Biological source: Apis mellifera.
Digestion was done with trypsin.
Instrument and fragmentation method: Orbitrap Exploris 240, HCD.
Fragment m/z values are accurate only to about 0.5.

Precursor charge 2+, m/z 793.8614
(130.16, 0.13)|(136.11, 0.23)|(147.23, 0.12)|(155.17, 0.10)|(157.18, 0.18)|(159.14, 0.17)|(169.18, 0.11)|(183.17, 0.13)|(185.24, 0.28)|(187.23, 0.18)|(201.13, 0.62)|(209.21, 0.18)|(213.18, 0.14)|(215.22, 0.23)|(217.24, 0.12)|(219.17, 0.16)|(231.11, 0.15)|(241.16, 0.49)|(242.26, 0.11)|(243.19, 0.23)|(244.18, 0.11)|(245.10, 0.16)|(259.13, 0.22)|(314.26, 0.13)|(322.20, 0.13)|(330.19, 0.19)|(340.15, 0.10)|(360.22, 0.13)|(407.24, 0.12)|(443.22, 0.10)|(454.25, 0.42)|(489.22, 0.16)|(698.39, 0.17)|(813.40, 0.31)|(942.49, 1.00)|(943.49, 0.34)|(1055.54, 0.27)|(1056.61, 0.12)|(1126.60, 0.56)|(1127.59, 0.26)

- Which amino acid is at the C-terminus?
  Alanine, symbol A.

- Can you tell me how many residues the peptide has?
  14 residues long.

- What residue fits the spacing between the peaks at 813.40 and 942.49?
  The gap comes to 129.09. The residue that fits is glutamate (E), residue mass 129.04.

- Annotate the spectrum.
  y2-H2O (201.13) | b2 (209.21) | y2 (219.17) | b3-H2O (322.20) | y3-H2O (330.19) | b3 (340.15) | b7²⁺ (407.24) | y4-H2O (443.22) | b4 (454.25) | b6 (698.39) | b7 (813.40) | b8 (942.49) | b8 iso1 (943.49) | b9 (1055.54) | b9 iso1 (1056.61) | b10 (1126.60) | b10 iso1 (1127.59)

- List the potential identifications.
  HAMNPFDEIAIEEA (99%)

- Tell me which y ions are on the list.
  y2.

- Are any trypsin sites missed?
  Zero missed sites.

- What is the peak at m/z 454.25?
  The ion at m/z 454.25 is b4, corresponding to the first 4 residues (HAMN), charge 1+.

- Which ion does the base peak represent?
  m/z 942.49 is b8: the first 8 residues (HAMNPFDE), charge 1+.